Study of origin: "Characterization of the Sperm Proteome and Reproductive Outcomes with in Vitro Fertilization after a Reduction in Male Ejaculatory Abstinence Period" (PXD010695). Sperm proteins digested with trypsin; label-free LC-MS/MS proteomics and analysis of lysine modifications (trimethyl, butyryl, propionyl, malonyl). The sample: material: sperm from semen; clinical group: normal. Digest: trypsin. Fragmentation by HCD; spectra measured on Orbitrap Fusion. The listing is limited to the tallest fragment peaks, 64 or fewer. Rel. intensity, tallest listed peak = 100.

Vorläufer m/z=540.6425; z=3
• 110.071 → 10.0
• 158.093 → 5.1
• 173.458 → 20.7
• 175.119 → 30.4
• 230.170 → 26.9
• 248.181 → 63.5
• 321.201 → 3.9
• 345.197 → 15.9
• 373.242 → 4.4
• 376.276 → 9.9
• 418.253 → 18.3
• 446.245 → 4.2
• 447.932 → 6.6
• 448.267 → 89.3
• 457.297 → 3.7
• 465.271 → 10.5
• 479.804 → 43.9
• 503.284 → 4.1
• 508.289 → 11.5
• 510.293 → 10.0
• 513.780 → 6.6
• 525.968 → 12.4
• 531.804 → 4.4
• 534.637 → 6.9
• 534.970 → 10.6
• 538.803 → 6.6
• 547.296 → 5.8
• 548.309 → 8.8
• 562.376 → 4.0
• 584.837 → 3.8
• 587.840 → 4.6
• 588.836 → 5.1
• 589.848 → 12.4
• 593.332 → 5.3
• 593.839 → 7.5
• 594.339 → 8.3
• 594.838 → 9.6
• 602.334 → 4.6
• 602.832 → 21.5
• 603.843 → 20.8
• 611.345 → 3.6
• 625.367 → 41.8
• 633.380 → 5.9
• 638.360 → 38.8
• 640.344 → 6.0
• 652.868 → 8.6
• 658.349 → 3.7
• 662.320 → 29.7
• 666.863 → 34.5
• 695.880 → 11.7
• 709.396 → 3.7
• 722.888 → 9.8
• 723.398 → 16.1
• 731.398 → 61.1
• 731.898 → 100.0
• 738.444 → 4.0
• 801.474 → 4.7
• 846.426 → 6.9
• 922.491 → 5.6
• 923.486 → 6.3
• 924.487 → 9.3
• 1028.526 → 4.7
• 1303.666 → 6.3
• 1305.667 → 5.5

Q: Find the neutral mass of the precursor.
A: Result 1618.906 Da; calc: (m/z − 1.00728) × 3.

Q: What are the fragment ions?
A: 175.119 = y1, 479.804 = y6^2, 587.840 = y8^2, 638.360 = y9^2, 345.197 = b1, 446.245 = b2, 547.296 = b3, 662.320 = b4, 510.293 = b5^2, 538.803 = b6^2, 602.832 = b7^2, 666.863 = b8^2, 723.398 = b9^2, 158.093 = y1-NH3, 658.349 = b8-NH3^2, 418.253 = a2, 534.637 = precursor-H2O^3, 534.970 = precursor-NH3^3, 230.170 = whole tag

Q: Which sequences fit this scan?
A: (+229.16)-DTTDK(+229.16)GQQLR [very high, 99%]